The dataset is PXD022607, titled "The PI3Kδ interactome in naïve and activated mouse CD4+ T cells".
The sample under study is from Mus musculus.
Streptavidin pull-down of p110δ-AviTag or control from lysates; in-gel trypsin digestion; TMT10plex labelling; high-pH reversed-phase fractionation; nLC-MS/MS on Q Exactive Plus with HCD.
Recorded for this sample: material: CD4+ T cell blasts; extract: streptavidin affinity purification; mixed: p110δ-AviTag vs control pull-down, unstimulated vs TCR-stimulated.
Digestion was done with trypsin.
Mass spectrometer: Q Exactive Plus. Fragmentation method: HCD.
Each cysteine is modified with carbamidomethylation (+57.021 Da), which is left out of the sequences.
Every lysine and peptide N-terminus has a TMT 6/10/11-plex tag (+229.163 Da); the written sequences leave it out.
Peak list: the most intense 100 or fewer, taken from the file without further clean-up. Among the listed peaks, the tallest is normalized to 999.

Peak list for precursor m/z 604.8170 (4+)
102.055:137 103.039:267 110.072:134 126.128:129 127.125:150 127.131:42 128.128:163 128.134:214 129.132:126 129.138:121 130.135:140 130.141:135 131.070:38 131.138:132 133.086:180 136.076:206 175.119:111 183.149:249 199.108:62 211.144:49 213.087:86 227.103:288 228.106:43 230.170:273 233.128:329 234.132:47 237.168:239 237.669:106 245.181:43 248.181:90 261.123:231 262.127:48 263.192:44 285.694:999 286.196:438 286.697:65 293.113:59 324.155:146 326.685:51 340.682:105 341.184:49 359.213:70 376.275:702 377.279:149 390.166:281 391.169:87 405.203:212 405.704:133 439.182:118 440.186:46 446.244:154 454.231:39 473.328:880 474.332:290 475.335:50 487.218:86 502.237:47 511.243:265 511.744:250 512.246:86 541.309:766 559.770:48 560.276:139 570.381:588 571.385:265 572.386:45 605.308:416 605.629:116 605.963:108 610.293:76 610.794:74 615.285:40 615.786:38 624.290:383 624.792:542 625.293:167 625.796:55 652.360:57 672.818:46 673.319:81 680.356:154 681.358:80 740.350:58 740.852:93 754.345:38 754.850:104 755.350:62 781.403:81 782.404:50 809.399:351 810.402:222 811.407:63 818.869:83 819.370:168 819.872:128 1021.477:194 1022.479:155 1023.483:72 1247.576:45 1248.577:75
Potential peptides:
#1 ESPHEPDPEPYEPIPPK | 99%
Theoretical neutral mass: 2415.2364 Da
Mass error: +1.0 ppm
Share of listed intensity explained: 80%
Cleavages seen: 13 of 16
From protein: Serine/threonine-protein phosphatase 1 regulatory subunit 10 (Ppp1r10, Q80W00)
Residues: 502-518
Taxon: Mus musculus
Neutral mass: 2415.239 Da
Order not shown by the fragments: P3-H4, P6-D7, P13-I14
Assigned peaks: 102.055 Imm-E; 110.072 Imm-H; 126.128 tag reporter; 127.125 tag reporter; 127.131 tag reporter; 128.128 tag reporter; 128.134 tag reporter; 129.132 tag reporter; 129.138 tag reporter; 130.135 tag reporter; 130.141 tag reporter; 131.138 tag reporter; 136.076 Imm-Y; 183.149 PI-CO internal; 199.108 EP-CO internal; 211.144 PI internal; 213.087 PD internal; 227.103 EP internal; 228.106 EP internal iso1; 230.170 intact tag; 233.128 PY-CO internal; 234.132 PY-CO internal iso1; 237.168 y2++; 237.669 y2++ iso1; 261.123 PY internal; 262.127 PY internal iso1; 285.694 y3++; 286.196 y3++ iso1; 286.697 y3++ iso2; 293.113 YE internal; 324.155 PEP internal; 340.682 b4++; 341.184 b4++ iso1; 359.213 b1; 376.275 y1; 377.279 y1 iso1; 390.166 EPY internal; 391.169 EPY internal iso1; 405.203 b5++; 405.704 b5++ iso1; 439.182 EPDP internal; 440.186 EPDP internal iso1; 446.244 b2; 473.328 y2; 474.332 y2 iso1; 475.335 y2 iso2; 487.218 PEPY internal; 502.237 b7-H2O++; 511.243 b7++; 511.744 b7++ iso1; 512.246 b7++ iso2; 559.770 b8++; 570.381 y3; 571.385 y3 iso1; 572.386 y3 iso2; 615.285 b9-H2O++; 615.786 b9-H2O++ iso1; 624.290 b9++; 624.792 b9++ iso1; 625.293 b9++ iso2; 625.796 b9++ iso3; 652.360 a4; 672.818 b10++; 680.356 b4; 681.358 b4 iso1; 754.345 b11++; 781.403 a5; 782.404 a5 iso1; 809.399 b5; 810.402 b5 iso1; 811.407 b5 iso2; 818.869 b12++; 1021.477 b7; 1022.479 b7 iso1; 1023.483 b7 iso2; 1247.576 b9